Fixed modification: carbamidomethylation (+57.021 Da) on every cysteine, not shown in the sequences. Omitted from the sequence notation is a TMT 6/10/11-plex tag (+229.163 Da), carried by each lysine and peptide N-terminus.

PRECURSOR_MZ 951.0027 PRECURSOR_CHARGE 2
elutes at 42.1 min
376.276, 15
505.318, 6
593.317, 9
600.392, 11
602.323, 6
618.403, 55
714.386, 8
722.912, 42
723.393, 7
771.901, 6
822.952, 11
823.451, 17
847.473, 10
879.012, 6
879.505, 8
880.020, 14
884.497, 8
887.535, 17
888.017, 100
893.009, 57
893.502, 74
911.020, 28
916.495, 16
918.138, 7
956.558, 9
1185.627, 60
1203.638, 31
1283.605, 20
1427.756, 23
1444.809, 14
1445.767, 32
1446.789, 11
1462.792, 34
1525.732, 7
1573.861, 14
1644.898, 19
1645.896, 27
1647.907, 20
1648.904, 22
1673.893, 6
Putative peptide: EGNKS(ph)NDIEK
Confidence: almost certain
PTMs: phosphorylation on S5 | Calculated monoisotopic mass: 1899.9912 Da | Matched intensity: 37% | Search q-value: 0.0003 | Protein's organism: Plasmodium falciparum | Observed mass: 1899.991 Da | Stretches of unproven order: G2-K4, N6-D7
Ion assignments:
376.276, 15 = y1
505.318, 6 = y2
593.317, 9 = b7-98^2
600.392, 11 = y3-18
602.323, 6 = ?
618.403, 55 = y3
714.386, 8 = b9-98^2
722.912, 42 = y9-98^2
723.393, 7 = ?
771.901, 6 = y9^2
822.952, 11 = ?
823.451, 17 = ?
847.473, 10 = y5
879.012, 6 = ?
879.505, 8 = ?
880.020, 14 = ?
884.497, 8 = ?
887.535, 17 = b4
888.017, 100 = ?
893.009, 57 = ?
893.502, 74 = ?
911.020, 28 = ?
916.495, 16 = y6-98
918.138, 7 = ?
956.558, 9 = b5-98
1185.627, 60 = b7-98
1203.638, 31 = ?
1283.605, 20 = b7
1427.756, 23 = b9-98
1444.809, 14 = y9-98
1445.767, 32 = ?
1446.789, 11 = ?
1462.792, 34 = ?
1525.732, 7 = b9
1573.861, 14 = ?
1644.898, 19 = ?
1645.896, 27 = ?
1647.907, 20 = ?
1648.904, 22 = ?
1673.893, 6 = ?

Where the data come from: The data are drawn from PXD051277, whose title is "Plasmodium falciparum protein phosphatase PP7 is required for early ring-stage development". The specimen is from Plasmodium falciparum 3D7. The sample: strain: 3D7 DiCre PP7-HA:loxP; material: schizonts (saponin-lysed parasite pellet); medium: RPMI 1640 with Albumax II in human erythrocytes; extract: SMOAC phosphopeptide enrichment, basic reversed-phase fractionation; tmt channels: vehicle (DMSO) vs rapamycin-induced PP7 disruption, 5 each; fraction: fraction 4. The proteins underwent trypsin digestion. Instrument and fragmentation method: Orbitrap Eclipse, CID.